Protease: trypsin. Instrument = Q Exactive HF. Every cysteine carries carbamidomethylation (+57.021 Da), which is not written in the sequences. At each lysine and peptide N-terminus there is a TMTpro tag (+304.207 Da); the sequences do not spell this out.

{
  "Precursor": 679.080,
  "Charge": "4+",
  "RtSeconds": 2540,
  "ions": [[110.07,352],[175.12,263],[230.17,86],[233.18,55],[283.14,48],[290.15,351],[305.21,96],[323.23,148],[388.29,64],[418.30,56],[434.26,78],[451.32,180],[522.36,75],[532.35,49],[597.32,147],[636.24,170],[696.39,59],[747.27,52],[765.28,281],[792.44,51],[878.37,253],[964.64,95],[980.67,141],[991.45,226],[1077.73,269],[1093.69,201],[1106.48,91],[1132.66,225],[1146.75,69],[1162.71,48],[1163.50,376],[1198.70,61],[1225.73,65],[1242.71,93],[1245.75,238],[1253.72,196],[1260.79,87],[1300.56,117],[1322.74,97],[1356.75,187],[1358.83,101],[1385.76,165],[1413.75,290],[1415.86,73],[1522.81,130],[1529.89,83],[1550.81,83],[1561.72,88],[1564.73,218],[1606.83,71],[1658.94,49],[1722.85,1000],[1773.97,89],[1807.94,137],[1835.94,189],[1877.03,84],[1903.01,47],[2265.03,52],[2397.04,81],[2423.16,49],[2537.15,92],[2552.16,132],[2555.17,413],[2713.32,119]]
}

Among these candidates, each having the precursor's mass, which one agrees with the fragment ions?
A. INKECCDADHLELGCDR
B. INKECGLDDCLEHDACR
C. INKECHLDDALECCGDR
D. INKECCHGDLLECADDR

INKECCHGDLLECADDR, labeled D. Matching b and y ions: 9 for A, 6 for B, 7 for C and 18 for D.

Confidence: 99%
Annotation: 1722.85 = b(9) | 1163.50 = y(10) | 110.07 = H immonium | 290.15 = y(2) | 1413.75 = b(6) | 765.28 = y(6) | 175.12 = y(1) | 878.37 = y(7) | 991.45 = y(8) | 1093.69 = b(4) | 1253.72 = b(5) | 1835.94 = b(10) | 636.24 = y(5) | 1385.76 = a(6) | 1807.94 = a(10) | 1522.81 = a(7) | 2713.32 = parent | 1300.56 = y(11) | 305.21 = whole tag | 964.64 = b(3) | 1106.48 = y(9) | 1550.81 = b(7) | 1225.73 = a(5) | 418.30 = b(1) | 747.27 = y(6)-H2O | 532.35 = b(2)